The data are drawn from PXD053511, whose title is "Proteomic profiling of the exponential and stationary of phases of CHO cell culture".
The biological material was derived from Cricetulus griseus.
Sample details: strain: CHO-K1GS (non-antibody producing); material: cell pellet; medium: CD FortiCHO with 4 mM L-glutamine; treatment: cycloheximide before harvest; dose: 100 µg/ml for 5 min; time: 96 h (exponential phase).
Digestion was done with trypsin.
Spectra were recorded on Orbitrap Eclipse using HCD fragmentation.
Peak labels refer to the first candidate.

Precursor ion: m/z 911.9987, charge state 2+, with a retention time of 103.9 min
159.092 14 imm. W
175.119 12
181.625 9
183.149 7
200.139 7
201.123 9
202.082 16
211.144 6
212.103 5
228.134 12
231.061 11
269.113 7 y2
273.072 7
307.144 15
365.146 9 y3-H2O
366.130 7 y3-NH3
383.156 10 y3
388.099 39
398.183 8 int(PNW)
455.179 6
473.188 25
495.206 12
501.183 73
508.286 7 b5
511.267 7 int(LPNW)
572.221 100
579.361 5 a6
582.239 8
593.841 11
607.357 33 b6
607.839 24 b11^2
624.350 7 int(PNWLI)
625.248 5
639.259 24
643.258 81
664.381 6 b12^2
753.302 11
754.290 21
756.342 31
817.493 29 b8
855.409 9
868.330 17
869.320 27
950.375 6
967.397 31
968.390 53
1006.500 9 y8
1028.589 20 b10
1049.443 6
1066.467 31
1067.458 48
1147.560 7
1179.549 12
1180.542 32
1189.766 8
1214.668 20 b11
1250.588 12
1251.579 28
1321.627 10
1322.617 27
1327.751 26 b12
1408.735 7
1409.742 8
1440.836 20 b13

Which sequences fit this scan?
LLSHGVPLPNWLINSY [secure]